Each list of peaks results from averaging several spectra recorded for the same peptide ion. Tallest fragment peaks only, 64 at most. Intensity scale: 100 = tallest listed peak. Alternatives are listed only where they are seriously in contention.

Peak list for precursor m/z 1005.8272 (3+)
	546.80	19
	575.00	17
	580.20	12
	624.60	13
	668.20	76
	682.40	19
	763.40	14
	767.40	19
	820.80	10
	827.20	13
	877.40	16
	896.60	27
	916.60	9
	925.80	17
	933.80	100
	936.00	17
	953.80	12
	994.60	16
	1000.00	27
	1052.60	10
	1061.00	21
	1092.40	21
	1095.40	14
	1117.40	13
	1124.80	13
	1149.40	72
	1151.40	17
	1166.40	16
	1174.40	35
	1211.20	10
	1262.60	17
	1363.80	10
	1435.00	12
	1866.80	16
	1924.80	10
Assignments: {"767.40": "y7", "1092.40": "y10", "546.80": "y10^2+", "763.40": "y14^2+", "820.80": "y15^2+", "877.40": "y16^2+", "1095.40": "y19^2+", "1262.60": "b12", "827.20": "b15^2+", "1061.00": "b20^2+", "1124.80": "b21^2+", "1435.00": "b27^2+", "580.20": "b6-NH3", "668.20": "y6 or b7", "933.80": "y17^2+ or b17^2+", "953.80": "b18-H2O^2+ or b18-NH3^2+", "1149.40": "b11 or y11", "1174.40": "y21^2+ or b22^2+", "1866.80": "y17 or b17", "1000.00": "parent-H2O^3+"}
Matches:
1) VAANLQAGTC[Carbamidomethyl]YINNYNVGPVEVPFGGYK, fairly high
Modified residues: carbamidomethylation on C10
Chemical formula: C136H203N35O41S
Calculated monoisotopic mass: 3014.4596 Da
Protein: 4-trimethylaminobutyraldehyde dehydrogenase A (aldh9a1a, Q7ZVB2)
Protein positions: 448-475

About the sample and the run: Material from Danio rerio was analysed. Tandem mass spectra were obtained by CID. The fragment scans are low resolution (about ±0.5 m/z).